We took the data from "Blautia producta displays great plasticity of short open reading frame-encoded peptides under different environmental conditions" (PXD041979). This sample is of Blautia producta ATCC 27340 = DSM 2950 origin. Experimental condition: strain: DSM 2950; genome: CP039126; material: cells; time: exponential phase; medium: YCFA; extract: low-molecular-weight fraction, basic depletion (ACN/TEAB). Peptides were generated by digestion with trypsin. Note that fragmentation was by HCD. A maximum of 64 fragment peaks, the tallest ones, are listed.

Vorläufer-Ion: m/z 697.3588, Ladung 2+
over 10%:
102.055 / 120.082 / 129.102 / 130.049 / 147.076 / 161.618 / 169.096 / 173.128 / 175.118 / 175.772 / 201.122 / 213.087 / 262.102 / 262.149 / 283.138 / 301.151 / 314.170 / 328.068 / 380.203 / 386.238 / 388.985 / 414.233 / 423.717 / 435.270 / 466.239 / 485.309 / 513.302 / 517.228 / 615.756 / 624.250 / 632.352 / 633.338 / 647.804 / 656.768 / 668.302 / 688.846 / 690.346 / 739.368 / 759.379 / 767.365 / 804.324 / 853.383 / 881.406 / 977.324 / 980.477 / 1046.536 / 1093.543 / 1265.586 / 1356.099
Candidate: KGDIVNVSDGYAR (99%)
Modified residues: none | Backbone bonds with an ion: 7 of 12 | Protein: Large ribosomal subunit protein bL9 (rplI, A0ABX6JEU6) | Measured neutral mass: 1392.703 Da | Order not shown by the fragments: K1-D3, S8-D9, G10-A12
Interpreted peaks: 175.12 y1 +R, 466.24 y4 +GYA, 668.30 y6 +SD, 767.37 y7 +V, 881.41 y8 +N, 980.48 y9 +V, 301.15 b3 +KGD, 414.23 b4 +I, 513.30 b5 +V, 169.10 b2-NH3, 283.14 b3-H2O, 386.24 a4, 485.31 a5, 688.85 p-NH3++